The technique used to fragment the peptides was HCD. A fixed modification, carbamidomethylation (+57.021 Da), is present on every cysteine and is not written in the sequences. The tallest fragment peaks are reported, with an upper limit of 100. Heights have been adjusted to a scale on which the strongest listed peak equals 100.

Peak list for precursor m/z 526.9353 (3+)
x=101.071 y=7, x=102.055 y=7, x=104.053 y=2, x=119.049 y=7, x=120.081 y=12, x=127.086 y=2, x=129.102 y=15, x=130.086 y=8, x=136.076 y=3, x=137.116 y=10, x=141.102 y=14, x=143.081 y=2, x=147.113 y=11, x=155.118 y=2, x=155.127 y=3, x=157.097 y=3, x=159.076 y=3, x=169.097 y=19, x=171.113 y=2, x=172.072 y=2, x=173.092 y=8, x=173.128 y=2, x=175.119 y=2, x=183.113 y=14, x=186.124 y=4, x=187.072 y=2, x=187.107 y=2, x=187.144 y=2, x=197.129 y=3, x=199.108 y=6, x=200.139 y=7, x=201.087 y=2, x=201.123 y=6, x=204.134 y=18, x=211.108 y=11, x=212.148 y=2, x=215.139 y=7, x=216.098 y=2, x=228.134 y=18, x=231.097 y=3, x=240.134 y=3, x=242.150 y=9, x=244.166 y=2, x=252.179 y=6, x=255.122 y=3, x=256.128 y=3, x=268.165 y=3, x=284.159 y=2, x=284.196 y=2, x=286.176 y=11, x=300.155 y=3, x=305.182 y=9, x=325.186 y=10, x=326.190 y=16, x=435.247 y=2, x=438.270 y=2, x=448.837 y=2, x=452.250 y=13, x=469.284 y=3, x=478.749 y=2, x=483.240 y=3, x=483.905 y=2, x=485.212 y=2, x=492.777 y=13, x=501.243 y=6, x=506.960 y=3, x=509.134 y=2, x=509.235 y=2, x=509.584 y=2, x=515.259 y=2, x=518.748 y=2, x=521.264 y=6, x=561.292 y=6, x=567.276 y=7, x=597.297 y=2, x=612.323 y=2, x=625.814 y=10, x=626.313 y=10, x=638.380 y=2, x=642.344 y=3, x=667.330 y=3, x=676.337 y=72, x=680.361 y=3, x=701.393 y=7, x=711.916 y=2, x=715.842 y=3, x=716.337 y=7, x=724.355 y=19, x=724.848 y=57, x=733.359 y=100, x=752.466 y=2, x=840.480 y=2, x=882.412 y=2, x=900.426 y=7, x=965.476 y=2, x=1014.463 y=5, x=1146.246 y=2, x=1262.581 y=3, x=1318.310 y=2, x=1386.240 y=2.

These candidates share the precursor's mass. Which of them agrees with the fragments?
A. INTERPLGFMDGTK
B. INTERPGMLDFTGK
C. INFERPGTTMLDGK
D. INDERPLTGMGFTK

INTERPGMLDFTGK, choice B. Totals of matched b and y ions: 9 for A, 13 for B, 5 for C and 5 for D.

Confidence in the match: 99%
Annotated peaks: 102.055 [imm(E)] | 104.053 [imm(M)] | 120.081 [imm(F)] | 129.102 [y1-H2O] | 130.086 [y1-NH3] | 147.113 [y1] | 159.076 [internal-TG] | 186.124 [y2-H2O] | 187.107 [y2-NH3] | 200.139 [a2] | 204.134 [y2] | 211.108 [b2-NH3] | 216.098 [internal-NT] | 228.134 [b2] | 231.097 [internal-TE] | 305.182 [y3] | 452.250 [y4] | 483.240 [y9^2] | 501.243 [internal-NTER] | 521.264 [parent-NH3^3] | 561.292 [y10^2] | 567.276 [y5] | 597.297 [b5-NH3] | 625.814 [y11^2] | 626.313 [y11^2 M+1] | 667.330 [y12-H2O^2] | 676.337 [y12^2] | 680.361 [y6] | 724.355 [y13-H2O^2] | 724.848 [y13-NH3^2] | 733.359 [y13^2] | 882.412 [b8-NH3] | 965.476 [y9]